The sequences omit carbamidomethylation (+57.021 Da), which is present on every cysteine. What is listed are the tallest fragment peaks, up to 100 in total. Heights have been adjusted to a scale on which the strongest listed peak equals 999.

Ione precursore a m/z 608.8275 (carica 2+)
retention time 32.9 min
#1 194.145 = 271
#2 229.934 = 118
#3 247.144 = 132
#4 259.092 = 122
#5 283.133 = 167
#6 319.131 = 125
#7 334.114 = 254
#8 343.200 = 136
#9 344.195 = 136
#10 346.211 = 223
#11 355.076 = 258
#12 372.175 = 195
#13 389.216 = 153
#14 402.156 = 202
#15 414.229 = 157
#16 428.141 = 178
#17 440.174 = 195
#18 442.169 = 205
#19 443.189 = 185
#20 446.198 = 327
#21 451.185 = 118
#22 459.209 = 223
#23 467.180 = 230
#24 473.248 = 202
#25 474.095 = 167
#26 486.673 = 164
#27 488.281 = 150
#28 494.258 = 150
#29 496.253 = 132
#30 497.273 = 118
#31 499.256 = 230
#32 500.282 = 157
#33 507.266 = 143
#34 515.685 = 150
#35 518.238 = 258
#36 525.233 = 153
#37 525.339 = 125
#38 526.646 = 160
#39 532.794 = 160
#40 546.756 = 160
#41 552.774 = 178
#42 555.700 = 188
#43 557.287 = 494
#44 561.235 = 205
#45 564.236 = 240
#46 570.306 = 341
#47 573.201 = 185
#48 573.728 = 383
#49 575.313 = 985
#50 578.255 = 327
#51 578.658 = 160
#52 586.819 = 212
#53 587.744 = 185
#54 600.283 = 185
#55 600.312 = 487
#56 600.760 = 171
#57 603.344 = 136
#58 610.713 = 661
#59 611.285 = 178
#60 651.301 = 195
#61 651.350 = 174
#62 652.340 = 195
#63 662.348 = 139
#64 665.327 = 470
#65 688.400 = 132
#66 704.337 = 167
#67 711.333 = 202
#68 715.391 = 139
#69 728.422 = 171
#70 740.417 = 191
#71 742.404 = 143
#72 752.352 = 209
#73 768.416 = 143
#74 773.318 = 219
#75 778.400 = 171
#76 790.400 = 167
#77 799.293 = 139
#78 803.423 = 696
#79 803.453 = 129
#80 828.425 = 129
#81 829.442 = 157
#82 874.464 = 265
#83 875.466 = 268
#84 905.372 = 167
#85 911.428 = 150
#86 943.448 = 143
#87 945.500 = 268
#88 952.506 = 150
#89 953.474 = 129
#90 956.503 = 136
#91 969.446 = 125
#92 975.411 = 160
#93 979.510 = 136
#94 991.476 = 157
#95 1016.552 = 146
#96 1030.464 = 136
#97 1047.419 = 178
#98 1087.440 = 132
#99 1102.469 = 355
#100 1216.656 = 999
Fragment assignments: y4+ = 488.28 | y5+ +S = 575.31 | y6+ +L = 688.40 | y7+ +D = 803.42 | y8+ +A = 874.46 | y9+ +A = 945.50 | y9++ = 473.25 | y10+ +A = 1016.55 | b4+ = 343.20 | b5+ +A = 414.23 | parent-NH3++ = 600.31 | parent+ = 1216.66 | y8+ 13C = 875.47
Proposed peptide: LSAAADLSEAIR - almost certain, 99%
PTMs: none | Molecular formula: C51H89N15O19 | Matched intensity: 23% | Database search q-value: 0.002 | From protein: Tetratricopeptide repeat family protein (CCNA_01479, A0A0H3C7F9) | Protein positions: 59-70 | Specificity: one end was not made by the enzyme | Residues the ladder does not order: L1-S2, E9-R12

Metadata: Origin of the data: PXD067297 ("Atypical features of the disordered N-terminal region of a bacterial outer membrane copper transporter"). Source species: Caulobacter vibrioides NA1000. Recorded for this sample: strain: NA1000; medium: PYE. Enzyme: trypsin. These spectra were measured on timsTOF Pro.